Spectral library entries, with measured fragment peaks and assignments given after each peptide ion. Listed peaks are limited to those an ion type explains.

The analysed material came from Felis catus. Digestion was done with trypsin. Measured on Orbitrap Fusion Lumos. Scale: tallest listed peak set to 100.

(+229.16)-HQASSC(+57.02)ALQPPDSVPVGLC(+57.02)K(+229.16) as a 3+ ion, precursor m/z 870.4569
197.128 9 internal VP
230.169 44 intact tag
283.665 11 b3++
300.116 9 internal PDS
361.691 15 b5-H2O++
367.229 12 b1
376.276 22 y1
397.171 10 internal PPDS
441.704 10 b6-H2O++
451.770 18 y6++
486.230 18 b7++
496.239 16 internal PPDSV
536.306 20 y2
566.324 20 b3
653.361 10 b4
699.385 46 y11++
706.410 21 y4
902.530 100 y6
971.452 33 b7
1084.533 25 b8
1212.593 43 b9
1300.710 12 y10
1397.750 18 y11
Confidence: 0.99

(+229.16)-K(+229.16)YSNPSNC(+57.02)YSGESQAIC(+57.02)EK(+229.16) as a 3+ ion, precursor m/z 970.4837
230.169 43 intact tag
376.275 28 y1
476.285 38 b4++
505.318 23 y2
568.329 21 b6++
625.349 50 b7++
665.348 100 y3
705.365 77 b8++
778.430 45 y4
849.468 58 y5
951.563 53 b4
1064.561 28 y7
1337.653 36 y10
Confidence: 0.99

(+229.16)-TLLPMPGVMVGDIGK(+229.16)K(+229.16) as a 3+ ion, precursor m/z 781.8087
104.052 5 immonium M
155.081 33 internal PG
230.169 53 intact tag
254.149 17 internal PGV
303.222 11 a1
331.217 34 b1
376.275 30 y1
385.189 11 internal MPGV
416.307 10 a2
444.300 66 b2
452.322 57 y4++
529.389 19 a3
538.346 15 y6++
557.384 100 b3
587.879 14 y7++
702.933 7 y9++
757.485 6 a5
776.136 9 precursor-NH3+++
779.970 64 y11++
785.475 55 b5
790.552 16 y3
894.016 43 y13++
903.637 11 y4
939.547 17 b7
950.558 9 y14++
1018.659 8 y5
1075.680 41 y6
1174.747 16 y7
1305.787 14 y8
1558.927 14 y11
Confidence: 0.99